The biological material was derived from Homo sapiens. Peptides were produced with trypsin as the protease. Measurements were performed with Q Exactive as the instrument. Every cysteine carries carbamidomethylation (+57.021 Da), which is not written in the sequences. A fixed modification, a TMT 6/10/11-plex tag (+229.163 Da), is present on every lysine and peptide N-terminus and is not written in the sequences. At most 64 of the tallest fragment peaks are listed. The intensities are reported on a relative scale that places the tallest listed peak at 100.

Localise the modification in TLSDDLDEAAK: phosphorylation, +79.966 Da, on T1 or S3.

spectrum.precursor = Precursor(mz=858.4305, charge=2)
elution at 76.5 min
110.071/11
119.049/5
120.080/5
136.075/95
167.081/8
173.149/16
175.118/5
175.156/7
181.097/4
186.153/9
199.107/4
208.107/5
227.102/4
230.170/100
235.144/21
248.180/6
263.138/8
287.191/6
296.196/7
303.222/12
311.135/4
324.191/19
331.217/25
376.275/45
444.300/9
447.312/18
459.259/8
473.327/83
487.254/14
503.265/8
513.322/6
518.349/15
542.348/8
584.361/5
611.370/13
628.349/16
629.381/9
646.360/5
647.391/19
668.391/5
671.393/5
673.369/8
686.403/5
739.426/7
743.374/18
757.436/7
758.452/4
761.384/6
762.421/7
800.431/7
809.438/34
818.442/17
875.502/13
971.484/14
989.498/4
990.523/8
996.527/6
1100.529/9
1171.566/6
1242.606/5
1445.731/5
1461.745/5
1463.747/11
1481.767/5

Compatible with b1 at 331.217 and b2 at 444.300: S3. Not compatible: T1. The site is S3, and the peptide is written TLS[Phospho]DDLDEAAK.

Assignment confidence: 0.99
Identified fragments: cleaved tag at 230.170, a1 at 303.222, b1 at 331.217, y1 at 376.275, b2 at 444.300, y2 at 447.312, y7-NH3 2+ at 487.254, b3-H3PO4 at 513.322, y3 at 518.349, b4-H3PO4 at 628.349, y4-H2O at 629.381, y4 at 647.391, b5-H3PO4 at 743.374, y5 at 762.421, prec-H3PO4 2+ at 809.438, y6 at 875.502, b7-H3PO4 at 971.484, y7 at 990.523, b8-H3PO4 at 1100.529, b9-H3PO4 at 1171.566, b10-H3PO4 at 1242.606